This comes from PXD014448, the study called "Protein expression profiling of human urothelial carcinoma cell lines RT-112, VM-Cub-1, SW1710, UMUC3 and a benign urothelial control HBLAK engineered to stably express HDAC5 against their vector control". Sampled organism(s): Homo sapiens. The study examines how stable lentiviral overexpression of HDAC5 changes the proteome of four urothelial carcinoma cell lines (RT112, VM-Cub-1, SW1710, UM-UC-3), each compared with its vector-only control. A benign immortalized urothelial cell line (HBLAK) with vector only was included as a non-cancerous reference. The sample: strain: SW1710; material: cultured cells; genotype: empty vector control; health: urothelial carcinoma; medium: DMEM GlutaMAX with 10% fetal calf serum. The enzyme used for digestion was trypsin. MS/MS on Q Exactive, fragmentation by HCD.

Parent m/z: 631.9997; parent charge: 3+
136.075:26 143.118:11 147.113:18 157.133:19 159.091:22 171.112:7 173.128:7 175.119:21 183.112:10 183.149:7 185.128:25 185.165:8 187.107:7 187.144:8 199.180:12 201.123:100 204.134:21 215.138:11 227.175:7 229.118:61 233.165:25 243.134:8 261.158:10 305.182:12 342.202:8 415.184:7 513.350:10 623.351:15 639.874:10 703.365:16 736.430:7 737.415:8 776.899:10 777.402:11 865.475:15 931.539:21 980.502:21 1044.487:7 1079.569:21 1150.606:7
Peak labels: 147.11 [y1], 204.13 [y2], 305.18 [y3], 931.54 [y8], 703.37 [y13(2+)], 776.90 [y14(2+)], 229.12 [b2], 342.20 [b3], 187.11 [y2-NH3], 201.12 [a2], 187.14 [internal LT-CO], 199.18 [internal LL-CO], 215.14 [internal LT], 227.18 [internal LL], 233.17 [internal LF-CO], 261.16 [internal LF], 136.08 [imm. Y], 159.09 [imm. W], 777.40 [y14(2+) M+1]
Leading candidate: DLLFGSGSWPRPYLTGK 0.90
Chemical formula: C89H132N22O24
Calculated monoisotopic mass: 1892.9785 Da
Bonds covered: 7 of 16
Source protein: Beta-hexosaminidase subunit alpha (HEXA, P06865)
Position in protein: 70-86
Order not shown by the fragments: D1-L2, G5-W9, P10-L14